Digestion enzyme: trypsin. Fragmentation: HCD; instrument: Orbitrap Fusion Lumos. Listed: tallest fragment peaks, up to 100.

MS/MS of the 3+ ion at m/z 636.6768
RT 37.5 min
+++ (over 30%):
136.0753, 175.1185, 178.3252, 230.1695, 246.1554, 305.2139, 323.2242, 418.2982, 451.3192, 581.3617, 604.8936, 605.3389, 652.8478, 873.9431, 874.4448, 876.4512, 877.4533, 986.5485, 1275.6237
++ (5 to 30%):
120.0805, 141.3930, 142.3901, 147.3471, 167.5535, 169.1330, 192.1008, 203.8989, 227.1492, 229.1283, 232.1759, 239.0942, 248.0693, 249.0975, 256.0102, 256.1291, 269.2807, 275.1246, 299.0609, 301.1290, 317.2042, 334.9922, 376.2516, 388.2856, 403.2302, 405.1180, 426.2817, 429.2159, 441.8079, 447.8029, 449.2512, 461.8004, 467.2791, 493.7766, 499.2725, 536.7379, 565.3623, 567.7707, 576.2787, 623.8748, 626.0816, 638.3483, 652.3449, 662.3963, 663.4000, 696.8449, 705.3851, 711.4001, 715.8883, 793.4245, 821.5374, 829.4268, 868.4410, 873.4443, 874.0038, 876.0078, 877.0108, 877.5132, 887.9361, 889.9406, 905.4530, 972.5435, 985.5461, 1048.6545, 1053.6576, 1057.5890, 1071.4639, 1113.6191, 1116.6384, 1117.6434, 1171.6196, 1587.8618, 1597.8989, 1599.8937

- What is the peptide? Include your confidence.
  [+304.2071]-ATRPWYSHPVYAR, strong, 95%

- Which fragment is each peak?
  Imm-Y (136.0753) | y1 (175.1185) | y2-17 (229.1283) | y2 (246.1554) | cleaved tag (305.2139) | b3^2 (317.2042) | b1 (376.2516) | y5 (605.3389) | b8^2 (652.3449) | b8^2+i (652.8478) | y7 (829.4268) | y10 (1275.6237)

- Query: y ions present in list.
  y1, y2, y5, y7 and y10.

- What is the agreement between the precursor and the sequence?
  Using the theoretical m/z of 636.6782, one obtains an error of -2.2 ppm.

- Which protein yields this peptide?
  Gem-associated protein 8 (GEMIN8, Q9NWZ8), residues 11 to 23.

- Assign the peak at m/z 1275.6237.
  The peak at m/z 1275.6237 comes from y10, that is, the last 10 residues (PWYSHPVYAR), charge 1+.